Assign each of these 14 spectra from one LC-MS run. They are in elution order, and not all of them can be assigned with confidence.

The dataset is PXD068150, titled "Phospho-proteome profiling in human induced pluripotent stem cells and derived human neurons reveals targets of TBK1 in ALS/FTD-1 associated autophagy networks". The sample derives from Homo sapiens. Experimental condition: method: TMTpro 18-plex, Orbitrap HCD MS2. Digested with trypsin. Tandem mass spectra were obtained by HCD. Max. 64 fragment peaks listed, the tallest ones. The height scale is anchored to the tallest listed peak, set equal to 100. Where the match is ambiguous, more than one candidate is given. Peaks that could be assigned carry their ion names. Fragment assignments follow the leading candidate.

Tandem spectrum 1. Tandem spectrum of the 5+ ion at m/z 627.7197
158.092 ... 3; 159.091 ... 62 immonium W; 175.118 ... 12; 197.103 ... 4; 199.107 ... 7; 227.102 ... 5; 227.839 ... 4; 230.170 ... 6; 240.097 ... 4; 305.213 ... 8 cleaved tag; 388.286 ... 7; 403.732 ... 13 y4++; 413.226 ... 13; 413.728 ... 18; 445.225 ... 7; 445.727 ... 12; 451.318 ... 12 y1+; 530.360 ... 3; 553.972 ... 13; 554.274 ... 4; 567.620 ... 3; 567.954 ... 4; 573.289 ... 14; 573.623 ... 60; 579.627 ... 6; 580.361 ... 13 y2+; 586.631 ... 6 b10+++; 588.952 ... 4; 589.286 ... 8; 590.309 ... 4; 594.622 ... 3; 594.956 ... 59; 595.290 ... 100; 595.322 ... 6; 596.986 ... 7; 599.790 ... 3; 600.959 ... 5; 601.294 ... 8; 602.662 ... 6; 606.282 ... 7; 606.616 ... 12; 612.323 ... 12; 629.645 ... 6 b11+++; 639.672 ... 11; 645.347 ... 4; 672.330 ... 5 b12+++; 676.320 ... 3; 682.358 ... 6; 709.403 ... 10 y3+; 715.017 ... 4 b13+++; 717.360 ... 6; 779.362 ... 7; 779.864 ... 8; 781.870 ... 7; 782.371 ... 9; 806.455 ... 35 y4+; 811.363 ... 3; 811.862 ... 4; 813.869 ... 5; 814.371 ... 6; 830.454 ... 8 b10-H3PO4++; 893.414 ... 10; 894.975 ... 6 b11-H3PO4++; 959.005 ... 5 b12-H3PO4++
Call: [+304.2071]-K[+304.2071]RGHTASES[+79.9663]DEQQWPEEK[+304.2071]
Assignment confidence: about even, 40%
Alternatives: [+304.2071]-K[+304.2071]RGHTAS[+79.9663]ESDEQQWPEEK[+304.2071] (less likely, 30%); [+304.2071]-K[+304.2071]RGHT[+79.9663]ASESDEQQWPEEK[+304.2071] (less likely, 15%)
Source protein: Sister chromatid cohesion protein PDS5 homolog B (PDS5B, Q9NTI5)

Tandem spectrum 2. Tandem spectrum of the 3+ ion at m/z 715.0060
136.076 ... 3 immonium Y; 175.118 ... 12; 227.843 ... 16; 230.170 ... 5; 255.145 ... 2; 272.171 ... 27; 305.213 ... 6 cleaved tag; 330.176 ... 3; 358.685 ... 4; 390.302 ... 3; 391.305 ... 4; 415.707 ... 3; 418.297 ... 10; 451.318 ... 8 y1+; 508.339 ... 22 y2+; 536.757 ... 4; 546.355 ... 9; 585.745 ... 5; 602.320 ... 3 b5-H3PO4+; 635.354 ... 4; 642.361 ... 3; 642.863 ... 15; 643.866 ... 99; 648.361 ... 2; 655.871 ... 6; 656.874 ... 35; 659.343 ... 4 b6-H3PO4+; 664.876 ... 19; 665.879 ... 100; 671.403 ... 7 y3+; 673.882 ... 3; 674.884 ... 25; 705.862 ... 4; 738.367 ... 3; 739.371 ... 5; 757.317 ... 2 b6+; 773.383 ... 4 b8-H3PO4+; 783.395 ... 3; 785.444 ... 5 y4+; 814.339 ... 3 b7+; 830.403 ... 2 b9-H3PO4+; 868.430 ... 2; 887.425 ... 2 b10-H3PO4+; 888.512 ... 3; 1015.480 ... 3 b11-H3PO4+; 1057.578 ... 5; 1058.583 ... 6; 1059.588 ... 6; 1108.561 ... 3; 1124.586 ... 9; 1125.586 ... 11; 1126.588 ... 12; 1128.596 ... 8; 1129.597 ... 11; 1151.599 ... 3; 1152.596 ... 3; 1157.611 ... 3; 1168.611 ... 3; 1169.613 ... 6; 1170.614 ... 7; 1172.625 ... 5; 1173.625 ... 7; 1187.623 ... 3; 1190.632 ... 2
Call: [+304.2071]-GS[+79.9663]GGGGGGGGQGSTNYGK[+304.2071]
Assignment confidence: highly likely, 90%
Chemical formula: C72[13C]14H138N23[15N]4O34P
Calculated monoisotopic mass: 2141.9988 Da
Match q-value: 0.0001
Source protein: Isoform 3 of Heterogeneous nuclear ribonucleoprotein A/B (HNRNPAB, Q99729-3)
Order not fixed by the main ion series: G1-G6, G8-T14

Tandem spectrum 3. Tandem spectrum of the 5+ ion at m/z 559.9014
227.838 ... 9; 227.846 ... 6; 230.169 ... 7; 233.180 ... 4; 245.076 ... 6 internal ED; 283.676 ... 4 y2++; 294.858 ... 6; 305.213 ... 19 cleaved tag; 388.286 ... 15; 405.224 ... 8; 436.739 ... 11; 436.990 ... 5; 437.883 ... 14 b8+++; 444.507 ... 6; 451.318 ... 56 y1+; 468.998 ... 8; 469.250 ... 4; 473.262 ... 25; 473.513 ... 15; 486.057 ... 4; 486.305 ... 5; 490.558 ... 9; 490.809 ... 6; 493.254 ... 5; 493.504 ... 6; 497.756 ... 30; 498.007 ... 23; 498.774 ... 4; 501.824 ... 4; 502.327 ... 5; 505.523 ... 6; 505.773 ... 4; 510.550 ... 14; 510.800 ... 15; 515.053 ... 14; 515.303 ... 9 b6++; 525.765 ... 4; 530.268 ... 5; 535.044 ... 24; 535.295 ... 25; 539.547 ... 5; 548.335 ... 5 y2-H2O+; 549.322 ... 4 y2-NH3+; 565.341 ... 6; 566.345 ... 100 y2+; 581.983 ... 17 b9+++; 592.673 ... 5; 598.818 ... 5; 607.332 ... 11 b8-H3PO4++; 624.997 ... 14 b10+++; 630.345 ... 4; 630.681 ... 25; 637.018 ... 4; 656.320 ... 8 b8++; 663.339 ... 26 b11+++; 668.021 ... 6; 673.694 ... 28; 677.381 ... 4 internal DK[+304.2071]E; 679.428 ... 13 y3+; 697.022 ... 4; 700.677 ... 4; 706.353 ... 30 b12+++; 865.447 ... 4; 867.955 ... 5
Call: [+304.2071]-VRRPSES[+79.9663]DK[+304.2071]EDELDK[+304.2071]
Assignment confidence: more likely than not, 70%
Alternatives: [+304.2071]-VRRPS[+79.9663]ESDK[+304.2071]EDELDK[+304.2071] (less likely, 25%)
Source protein: A-kinase anchor protein 12 (AKAP12, Q02952)

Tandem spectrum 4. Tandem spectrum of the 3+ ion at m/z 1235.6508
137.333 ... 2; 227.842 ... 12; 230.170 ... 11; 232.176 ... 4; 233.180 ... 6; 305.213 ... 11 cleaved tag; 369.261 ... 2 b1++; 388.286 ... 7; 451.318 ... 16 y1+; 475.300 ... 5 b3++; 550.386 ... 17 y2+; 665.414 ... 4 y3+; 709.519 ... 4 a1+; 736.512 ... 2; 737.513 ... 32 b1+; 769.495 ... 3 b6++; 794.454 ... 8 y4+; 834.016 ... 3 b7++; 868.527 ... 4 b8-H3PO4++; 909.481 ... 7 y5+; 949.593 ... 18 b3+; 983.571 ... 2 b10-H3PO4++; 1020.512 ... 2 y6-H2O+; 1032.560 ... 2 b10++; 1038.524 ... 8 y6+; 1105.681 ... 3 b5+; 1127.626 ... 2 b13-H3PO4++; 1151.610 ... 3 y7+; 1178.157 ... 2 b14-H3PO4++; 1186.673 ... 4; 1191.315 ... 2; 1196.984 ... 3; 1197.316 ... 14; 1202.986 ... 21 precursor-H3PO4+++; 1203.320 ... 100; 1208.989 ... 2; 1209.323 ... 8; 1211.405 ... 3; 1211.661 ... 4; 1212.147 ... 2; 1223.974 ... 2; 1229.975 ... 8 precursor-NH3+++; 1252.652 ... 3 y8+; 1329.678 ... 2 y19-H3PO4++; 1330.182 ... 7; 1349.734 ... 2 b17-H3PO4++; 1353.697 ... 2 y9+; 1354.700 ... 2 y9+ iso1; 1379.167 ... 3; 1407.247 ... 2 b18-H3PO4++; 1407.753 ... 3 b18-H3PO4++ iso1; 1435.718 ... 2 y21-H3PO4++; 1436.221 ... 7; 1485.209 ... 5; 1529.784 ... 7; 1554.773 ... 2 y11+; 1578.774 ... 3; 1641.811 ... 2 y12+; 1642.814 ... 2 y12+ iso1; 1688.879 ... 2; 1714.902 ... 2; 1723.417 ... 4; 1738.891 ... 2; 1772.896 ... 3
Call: [+304.2071]-K[+304.2071]PDGVK[+304.2071]ES[+79.9663]TESSNTTIEDEDVK[+304.2071]
Assignment confidence: highly likely, 95%
Chemical formula: C130[13C]28H263N30[15N]8O59P
Calculated monoisotopic mass: 3703.9187 Da
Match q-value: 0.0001
Source protein: Calcium/calmodulin-dependent protein kinase type II subunit delta (CAMK2D, Q13557)
Order not fixed by the main ion series: P2-D3, G4-V5, S8-E10, S12-N13

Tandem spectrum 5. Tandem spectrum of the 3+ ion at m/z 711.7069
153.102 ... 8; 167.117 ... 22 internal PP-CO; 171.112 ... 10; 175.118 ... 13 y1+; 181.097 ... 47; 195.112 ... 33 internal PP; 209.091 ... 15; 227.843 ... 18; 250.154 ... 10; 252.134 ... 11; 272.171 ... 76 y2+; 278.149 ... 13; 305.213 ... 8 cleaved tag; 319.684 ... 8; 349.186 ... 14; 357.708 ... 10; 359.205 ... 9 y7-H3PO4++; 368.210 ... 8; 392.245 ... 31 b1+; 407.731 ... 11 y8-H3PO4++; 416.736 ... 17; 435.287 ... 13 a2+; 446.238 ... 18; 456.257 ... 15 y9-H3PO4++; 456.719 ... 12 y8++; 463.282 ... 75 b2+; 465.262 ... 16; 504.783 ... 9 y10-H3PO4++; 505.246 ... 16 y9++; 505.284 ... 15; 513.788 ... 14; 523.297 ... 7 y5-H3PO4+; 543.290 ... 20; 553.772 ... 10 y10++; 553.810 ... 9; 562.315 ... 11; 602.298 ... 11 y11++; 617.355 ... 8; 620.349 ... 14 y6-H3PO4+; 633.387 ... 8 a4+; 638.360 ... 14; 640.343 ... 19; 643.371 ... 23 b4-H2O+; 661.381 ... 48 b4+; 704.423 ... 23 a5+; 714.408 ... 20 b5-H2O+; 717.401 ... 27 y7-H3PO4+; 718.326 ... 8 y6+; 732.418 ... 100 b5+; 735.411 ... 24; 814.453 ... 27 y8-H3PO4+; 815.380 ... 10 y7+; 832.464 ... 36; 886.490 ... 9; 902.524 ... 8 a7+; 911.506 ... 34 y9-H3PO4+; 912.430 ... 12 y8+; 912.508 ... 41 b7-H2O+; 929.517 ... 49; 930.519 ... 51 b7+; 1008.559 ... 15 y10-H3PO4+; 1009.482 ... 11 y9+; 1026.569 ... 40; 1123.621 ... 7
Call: [+304.2071]-SAPTAPTPPPPPPPAT[+79.9663]PR
Assignment confidence: about even, 55%
Alternatives: [+304.2071]-SAPTAPT[+79.9663]PPPPPPPATPR (about even, 45%)
Source protein: Zinc finger MYM-type protein 3 (ZMYM3, Q14202)

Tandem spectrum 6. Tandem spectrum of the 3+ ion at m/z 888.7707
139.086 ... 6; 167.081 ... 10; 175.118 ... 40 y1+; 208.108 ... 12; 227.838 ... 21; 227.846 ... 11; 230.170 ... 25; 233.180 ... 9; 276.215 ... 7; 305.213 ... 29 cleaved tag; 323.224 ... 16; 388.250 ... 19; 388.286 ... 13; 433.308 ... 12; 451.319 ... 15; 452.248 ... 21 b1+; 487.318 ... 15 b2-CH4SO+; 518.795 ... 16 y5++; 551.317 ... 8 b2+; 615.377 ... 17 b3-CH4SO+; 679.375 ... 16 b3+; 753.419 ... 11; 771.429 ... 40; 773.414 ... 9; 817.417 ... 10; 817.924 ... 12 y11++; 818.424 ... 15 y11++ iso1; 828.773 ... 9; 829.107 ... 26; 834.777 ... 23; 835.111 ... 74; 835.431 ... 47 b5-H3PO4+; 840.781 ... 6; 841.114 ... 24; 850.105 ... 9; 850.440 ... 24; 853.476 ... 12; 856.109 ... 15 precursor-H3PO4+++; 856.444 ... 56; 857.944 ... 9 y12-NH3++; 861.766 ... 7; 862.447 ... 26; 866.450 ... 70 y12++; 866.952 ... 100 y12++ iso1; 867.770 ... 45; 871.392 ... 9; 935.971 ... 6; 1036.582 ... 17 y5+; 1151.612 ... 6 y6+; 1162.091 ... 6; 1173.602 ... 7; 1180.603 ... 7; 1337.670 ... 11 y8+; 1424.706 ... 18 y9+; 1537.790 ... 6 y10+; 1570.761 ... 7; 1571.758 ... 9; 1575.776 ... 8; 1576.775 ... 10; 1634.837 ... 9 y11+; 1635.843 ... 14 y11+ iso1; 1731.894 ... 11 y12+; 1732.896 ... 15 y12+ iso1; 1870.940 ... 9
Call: [+304.2071]-M[+15.9949]VQSS[+79.9663]PPISGEDNK[+304.2071]WER
Assignment confidence: more likely than not, 80%
Alternatives: [+304.2071]-M[+15.9949]VQS[+79.9663]SPPISGEDNK[+304.2071]WER (less likely, 20%)
Source protein: Girdin (CCDC88A, Q3V6T2)

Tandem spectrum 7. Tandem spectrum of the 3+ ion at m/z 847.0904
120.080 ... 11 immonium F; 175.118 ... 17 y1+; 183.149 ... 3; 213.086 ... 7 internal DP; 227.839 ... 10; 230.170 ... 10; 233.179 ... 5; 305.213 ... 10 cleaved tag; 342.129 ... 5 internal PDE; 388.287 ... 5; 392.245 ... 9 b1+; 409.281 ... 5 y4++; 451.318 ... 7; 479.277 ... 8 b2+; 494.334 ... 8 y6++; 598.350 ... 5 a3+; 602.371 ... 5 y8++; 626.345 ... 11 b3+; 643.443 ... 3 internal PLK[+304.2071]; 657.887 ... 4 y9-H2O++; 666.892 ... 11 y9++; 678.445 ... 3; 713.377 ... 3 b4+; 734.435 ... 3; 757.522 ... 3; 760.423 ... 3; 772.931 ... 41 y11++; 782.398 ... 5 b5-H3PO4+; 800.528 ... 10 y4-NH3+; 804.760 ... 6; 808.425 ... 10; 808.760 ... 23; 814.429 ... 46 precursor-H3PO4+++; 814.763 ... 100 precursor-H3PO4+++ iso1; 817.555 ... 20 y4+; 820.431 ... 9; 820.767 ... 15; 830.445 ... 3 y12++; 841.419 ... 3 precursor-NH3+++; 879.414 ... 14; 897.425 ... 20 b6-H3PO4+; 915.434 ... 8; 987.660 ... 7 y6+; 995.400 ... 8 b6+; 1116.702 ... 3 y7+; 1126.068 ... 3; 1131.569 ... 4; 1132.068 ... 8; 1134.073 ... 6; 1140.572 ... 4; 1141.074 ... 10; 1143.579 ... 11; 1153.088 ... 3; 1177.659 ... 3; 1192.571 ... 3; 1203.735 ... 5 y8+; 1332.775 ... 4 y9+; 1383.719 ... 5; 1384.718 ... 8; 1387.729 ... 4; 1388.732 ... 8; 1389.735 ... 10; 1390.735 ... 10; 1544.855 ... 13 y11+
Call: [+304.2071]-SSFSS[+79.9663]DPDESEGIPLK[+304.2071]R
Assignment confidence: highly likely, 95%
Chemical formula: C94[13C]14H174N23[15N]4O40P
Calculated monoisotopic mass: 2538.2500 Da
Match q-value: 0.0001
Source protein: Isoform Short of Proliferation marker protein Ki-67 (MKI67, P46013-2)
Order not fixed by the main ion series: P7-D8, G12-I13, P14-K16

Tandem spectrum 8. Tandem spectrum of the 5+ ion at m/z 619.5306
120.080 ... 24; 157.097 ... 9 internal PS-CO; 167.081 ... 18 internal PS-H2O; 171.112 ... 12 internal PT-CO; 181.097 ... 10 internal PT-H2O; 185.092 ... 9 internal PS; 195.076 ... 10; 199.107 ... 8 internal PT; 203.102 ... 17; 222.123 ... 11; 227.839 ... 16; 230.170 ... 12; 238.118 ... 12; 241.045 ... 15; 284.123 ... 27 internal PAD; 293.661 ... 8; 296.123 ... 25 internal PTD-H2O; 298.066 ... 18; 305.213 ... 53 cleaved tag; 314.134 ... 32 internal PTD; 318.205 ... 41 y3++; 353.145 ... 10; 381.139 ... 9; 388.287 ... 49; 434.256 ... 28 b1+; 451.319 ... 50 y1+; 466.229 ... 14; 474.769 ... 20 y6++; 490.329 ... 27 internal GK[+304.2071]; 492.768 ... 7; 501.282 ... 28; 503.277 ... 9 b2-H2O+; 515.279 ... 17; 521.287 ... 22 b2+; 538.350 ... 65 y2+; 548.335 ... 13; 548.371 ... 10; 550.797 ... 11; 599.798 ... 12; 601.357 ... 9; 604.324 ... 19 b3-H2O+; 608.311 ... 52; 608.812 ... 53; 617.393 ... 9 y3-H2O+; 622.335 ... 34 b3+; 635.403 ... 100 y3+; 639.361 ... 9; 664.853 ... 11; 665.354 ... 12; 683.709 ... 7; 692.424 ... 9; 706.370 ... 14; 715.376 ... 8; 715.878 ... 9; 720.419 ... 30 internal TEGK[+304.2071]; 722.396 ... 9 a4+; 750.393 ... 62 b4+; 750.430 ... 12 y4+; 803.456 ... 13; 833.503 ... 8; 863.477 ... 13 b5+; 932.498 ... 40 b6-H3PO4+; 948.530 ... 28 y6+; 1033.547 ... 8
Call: [+304.2071]-ESTQLS[+79.9663]PADLTEGK[+304.2071]PTDPSK[+304.2071]
Assignment confidence: almost certain, 99%
Chemical formula: C112[13C]21H221N26[15N]6O48P
Calculated monoisotopic mass: 3092.6100 Da
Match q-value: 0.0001
Source protein: RNA cytosine C(5)-methyltransferase NSUN2 (NSUN2, Q08J23)
Order not fixed by the main ion series: S6-K14, P15-T16

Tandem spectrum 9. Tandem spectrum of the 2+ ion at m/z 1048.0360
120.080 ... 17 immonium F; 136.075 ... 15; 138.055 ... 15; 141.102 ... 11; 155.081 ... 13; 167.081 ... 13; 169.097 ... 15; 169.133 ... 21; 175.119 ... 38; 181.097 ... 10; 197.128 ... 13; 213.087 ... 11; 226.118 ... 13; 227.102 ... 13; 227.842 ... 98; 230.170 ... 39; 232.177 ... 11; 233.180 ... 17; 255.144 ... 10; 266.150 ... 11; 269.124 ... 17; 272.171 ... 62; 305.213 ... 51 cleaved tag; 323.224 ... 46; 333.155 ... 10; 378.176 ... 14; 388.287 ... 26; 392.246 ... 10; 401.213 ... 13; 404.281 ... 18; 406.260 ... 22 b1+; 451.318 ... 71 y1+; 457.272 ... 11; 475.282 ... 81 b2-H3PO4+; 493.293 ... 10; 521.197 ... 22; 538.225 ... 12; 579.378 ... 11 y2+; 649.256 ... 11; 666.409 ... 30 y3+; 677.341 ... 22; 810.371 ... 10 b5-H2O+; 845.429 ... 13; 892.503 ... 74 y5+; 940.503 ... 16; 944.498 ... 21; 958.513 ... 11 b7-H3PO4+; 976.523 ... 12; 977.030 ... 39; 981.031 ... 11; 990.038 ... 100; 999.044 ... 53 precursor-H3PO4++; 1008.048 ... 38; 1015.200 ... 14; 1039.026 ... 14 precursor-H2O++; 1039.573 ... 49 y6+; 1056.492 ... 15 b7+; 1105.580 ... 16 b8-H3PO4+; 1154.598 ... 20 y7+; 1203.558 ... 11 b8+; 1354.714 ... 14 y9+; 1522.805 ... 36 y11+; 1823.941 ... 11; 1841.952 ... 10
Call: [+304.2071]-TS[+79.9663]PASLDFPESQK[+304.2071]
Assignment confidence: almost certain, 99%
Chemical formula: C77[13C]14H146N17[15N]4O32P
Calculated monoisotopic mass: 2094.0531 Da
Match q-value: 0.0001
Source protein: Chromosome alignment-maintaining phosphoprotein 1 (CHAMP1, Q96JM3)
Order not fixed by the main ion series: P3-A4, S5-L6, P9-E10

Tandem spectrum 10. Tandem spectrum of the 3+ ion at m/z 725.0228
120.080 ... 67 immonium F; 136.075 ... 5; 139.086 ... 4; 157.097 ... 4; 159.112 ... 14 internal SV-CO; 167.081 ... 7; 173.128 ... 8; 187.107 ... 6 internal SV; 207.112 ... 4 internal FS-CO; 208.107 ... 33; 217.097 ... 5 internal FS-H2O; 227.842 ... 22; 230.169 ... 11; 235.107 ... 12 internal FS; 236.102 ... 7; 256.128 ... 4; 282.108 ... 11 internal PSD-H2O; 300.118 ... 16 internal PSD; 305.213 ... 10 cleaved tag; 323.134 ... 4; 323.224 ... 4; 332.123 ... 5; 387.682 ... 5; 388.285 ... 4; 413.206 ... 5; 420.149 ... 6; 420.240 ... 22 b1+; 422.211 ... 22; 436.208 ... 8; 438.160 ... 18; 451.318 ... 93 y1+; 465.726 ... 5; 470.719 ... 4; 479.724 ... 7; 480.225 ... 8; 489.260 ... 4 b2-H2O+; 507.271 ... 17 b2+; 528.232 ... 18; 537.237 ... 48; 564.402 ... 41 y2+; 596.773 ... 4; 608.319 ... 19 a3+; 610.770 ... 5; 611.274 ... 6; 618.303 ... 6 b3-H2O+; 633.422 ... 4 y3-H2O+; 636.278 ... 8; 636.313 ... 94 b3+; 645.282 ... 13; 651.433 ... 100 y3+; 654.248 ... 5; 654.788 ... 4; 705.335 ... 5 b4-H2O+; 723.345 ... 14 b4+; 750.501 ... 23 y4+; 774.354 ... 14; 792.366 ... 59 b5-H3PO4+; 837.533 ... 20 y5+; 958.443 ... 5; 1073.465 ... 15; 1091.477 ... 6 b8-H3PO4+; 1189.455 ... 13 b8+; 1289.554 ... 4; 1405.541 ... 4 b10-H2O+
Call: [+304.2071]-DSESS[+79.9663]PSDFSVSLK[+304.2071]
Assignment confidence: highly likely, 95%
Chemical formula: C78[13C]14H148N17[15N]4O36P
Calculated monoisotopic mass: 2172.0485 Da
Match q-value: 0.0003
Source protein: Cytoplasmic protein NCK2 (NCK2, O43639)
Order not fixed by the main ion series: S5-D8

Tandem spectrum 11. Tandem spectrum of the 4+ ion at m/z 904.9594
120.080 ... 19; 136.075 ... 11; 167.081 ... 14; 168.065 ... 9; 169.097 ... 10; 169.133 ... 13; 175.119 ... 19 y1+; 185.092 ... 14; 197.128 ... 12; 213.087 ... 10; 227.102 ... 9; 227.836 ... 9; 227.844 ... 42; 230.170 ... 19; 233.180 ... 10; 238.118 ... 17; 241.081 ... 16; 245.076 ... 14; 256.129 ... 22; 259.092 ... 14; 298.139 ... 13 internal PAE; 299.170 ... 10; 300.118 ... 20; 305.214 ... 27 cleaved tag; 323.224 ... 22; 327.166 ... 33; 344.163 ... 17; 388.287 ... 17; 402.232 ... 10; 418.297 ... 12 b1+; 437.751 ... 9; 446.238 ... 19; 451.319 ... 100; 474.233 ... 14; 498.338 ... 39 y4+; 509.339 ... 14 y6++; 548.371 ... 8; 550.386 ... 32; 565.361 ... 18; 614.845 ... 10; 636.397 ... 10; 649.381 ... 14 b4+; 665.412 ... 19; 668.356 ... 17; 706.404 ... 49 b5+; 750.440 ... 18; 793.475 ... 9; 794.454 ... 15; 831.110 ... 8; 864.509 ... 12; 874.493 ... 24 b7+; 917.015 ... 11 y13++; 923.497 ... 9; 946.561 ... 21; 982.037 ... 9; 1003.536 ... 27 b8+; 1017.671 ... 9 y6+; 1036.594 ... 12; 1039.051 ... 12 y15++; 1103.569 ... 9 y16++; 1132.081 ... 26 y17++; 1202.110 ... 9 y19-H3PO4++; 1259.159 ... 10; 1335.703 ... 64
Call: [+304.2071]-LSGSGPAELS[+79.9663]AGEDEEEESELVSK[+304.2071]PLLR
Assignment confidence: highly likely, 90%
Chemical formula: C139[13C]14H253N34[15N]4O59P
Calculated monoisotopic mass: 3615.8054 Da
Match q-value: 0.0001
Source protein: Rho GTPase-activating protein 9 (ARHGAP9, Q9BRR9)
Order not fixed by the main ion series: S2-S4, P6-A7, L9-A11, D14-E15, E16-V22, S23-K24, P25-L27

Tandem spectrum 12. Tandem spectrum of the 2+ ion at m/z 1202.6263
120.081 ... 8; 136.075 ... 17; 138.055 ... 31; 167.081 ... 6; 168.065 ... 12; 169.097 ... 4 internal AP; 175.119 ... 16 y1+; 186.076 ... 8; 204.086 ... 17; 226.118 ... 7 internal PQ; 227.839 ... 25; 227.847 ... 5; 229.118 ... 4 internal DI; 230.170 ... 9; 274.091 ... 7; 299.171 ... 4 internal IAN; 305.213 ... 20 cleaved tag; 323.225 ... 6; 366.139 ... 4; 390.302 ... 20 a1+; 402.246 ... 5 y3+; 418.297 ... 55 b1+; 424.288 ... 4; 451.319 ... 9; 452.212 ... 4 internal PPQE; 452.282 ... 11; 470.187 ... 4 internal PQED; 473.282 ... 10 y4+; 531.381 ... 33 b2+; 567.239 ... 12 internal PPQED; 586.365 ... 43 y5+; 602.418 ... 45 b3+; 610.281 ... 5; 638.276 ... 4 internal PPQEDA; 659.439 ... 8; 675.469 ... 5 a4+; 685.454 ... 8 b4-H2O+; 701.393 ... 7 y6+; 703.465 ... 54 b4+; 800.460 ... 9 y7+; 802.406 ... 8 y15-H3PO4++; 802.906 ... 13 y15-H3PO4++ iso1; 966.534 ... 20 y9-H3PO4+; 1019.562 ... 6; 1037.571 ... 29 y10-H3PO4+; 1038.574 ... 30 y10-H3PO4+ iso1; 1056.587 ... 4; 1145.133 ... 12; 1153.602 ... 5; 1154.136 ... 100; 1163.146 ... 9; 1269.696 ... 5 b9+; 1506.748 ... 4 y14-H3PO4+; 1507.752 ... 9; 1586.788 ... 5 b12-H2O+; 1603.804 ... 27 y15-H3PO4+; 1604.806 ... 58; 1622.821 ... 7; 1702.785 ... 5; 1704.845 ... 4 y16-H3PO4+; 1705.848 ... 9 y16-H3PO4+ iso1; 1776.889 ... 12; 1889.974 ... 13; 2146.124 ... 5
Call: [+304.2071]-ILATPPQEDAPS[+79.9663]VDIANIR
Assignment confidence: almost certain, 99%
Chemical formula: C96[13C]7H172N25[15N]2O36P
Calculated monoisotopic mass: 2403.2371 Da
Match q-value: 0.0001
Source protein: Transketolase (TKT, P29401)
Order not fixed by the main ion series: P5-D9, A10-S12, N17-I18

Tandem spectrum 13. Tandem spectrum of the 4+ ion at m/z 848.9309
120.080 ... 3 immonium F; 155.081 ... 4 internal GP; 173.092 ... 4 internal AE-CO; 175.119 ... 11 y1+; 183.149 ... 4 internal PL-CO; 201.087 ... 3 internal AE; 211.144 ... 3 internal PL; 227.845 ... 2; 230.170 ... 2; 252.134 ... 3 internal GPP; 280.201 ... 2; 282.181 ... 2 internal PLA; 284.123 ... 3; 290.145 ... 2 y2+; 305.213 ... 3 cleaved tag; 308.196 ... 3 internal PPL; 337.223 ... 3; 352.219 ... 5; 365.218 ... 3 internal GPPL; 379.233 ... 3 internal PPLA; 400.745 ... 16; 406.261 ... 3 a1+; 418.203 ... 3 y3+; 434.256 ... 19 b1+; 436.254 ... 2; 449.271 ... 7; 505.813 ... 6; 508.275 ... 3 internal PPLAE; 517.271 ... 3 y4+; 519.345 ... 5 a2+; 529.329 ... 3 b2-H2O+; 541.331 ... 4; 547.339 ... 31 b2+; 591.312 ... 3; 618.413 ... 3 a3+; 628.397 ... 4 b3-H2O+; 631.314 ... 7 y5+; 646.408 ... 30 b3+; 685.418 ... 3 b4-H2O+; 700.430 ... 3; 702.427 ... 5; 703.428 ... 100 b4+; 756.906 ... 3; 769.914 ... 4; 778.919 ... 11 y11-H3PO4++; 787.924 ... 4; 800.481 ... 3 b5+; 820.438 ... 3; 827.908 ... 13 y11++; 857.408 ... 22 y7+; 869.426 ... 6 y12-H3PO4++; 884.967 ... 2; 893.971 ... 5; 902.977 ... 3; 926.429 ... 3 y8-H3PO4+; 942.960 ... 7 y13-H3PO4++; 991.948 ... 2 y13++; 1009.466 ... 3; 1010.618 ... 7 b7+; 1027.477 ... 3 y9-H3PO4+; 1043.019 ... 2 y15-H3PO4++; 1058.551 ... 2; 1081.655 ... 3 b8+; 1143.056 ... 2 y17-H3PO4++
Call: [+304.2071]-ELVGPPLAETVFT[+79.9663]PK[+304.2071]TS[+79.9663]PENVQDR
Assignment confidence: highly likely, 95%
Chemical formula: C132[13C]14H238N32[15N]4O51P2
Calculated monoisotopic mass: 3391.6963 Da
Source protein: E3 SUMO-protein ligase RanBP2 (RANBP2, P49792)
Order not fixed by the main ion series: P6-L7, E9-V11, F12-T13, P14-S17, P18-E19

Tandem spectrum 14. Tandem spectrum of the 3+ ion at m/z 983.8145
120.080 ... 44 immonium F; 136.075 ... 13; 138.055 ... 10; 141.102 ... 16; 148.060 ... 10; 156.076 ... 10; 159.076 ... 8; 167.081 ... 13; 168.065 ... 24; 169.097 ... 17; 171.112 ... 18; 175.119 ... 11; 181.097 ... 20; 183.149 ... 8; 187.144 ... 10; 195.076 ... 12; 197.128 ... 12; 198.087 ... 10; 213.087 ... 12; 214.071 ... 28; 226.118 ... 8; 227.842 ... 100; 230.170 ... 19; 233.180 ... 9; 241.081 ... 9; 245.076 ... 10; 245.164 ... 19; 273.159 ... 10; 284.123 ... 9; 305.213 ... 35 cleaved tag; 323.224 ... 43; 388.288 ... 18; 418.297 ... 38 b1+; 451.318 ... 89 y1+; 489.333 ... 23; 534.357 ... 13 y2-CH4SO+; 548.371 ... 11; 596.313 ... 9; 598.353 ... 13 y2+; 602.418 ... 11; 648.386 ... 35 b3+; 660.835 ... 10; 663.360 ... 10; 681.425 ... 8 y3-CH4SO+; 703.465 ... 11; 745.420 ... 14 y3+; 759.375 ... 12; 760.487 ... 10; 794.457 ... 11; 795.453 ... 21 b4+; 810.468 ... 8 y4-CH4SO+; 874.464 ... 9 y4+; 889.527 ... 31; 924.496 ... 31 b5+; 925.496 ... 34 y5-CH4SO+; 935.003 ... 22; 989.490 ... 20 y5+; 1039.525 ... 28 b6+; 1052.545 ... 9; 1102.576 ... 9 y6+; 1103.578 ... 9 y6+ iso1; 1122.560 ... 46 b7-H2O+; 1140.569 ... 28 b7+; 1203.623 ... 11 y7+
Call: [+304.2071]-LTEFEDTPT[+79.9663]SQLTIDEFM[+15.9949]K[+304.2071]
Assignment confidence: about even, 45%
Alternatives: [+304.2071]-LTEFEDT[+79.9663]PTSQLTIDEFM[+15.9949]K[+304.2071] (less likely, 30%); [+304.2071]-LTEFEDTPTS[+79.9663]QLTIDEFM[+15.9949]K[+304.2071] (less likely, 20%)
Source protein: Transcription factor IIIB 90 kDa subunit (BRF1, Q92994)